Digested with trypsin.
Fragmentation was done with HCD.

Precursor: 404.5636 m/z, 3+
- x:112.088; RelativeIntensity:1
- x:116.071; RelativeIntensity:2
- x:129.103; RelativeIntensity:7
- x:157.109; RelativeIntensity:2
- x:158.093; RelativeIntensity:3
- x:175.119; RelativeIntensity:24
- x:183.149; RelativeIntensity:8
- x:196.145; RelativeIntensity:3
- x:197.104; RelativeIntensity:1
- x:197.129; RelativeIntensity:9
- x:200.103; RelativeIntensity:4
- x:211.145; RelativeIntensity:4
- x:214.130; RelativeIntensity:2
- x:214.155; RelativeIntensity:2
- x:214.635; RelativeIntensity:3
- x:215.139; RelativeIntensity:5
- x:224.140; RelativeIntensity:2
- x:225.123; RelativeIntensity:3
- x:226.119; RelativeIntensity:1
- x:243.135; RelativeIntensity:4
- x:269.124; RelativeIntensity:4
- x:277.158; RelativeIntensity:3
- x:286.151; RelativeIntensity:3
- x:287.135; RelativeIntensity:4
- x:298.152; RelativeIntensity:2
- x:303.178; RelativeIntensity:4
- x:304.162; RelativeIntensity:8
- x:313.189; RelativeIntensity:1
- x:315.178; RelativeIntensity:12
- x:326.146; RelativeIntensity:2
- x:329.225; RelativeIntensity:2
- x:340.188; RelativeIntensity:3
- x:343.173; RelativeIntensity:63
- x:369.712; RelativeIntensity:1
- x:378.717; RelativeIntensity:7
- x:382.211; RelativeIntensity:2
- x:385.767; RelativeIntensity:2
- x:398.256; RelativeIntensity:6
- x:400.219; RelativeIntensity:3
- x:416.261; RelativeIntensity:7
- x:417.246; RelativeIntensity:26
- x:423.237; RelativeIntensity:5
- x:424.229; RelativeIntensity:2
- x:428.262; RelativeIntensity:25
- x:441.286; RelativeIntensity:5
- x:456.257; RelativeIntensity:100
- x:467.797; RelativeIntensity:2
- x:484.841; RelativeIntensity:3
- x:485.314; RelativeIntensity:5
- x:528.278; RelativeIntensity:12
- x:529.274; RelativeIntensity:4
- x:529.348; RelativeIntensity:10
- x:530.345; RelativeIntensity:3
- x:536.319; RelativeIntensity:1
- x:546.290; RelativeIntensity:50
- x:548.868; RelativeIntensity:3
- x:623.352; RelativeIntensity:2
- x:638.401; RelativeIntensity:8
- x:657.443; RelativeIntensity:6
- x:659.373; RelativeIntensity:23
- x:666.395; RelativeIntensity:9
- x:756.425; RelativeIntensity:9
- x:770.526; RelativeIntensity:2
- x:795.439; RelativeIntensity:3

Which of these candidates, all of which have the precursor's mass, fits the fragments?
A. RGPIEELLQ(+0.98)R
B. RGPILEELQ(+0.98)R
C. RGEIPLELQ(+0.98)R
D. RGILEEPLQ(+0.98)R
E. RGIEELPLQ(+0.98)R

RGEIPLELQ(+0.98)R, choice C.

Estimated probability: 0.99
Peaks accounted for: 175.119: y1, 304.162: y2, 417.246: y3, 546.290: y4, 659.373: y5, 756.425: y6, 378.717: y6^2, 214.130: b2, 343.173: b3, 456.257: b4, 277.158: b5^2, 666.395: b6, 795.439: b7, 157.109: y1-18, 158.093: y1-17, 286.151: y2-18, 287.135: y2-17, 400.219: y3-17, 528.278: y4-18, 369.712: y6-18^2, 197.104: b2-17, 326.146: b3-17, 315.178: a3, 428.262: a4, 638.401: a6, 183.149: int. IP-28, 211.145: int. IP, 215.139: int. EI-28, 225.123: int. EI-18, 243.135: int. EI, 340.188: int. EIP, 112.088: imm(R-17)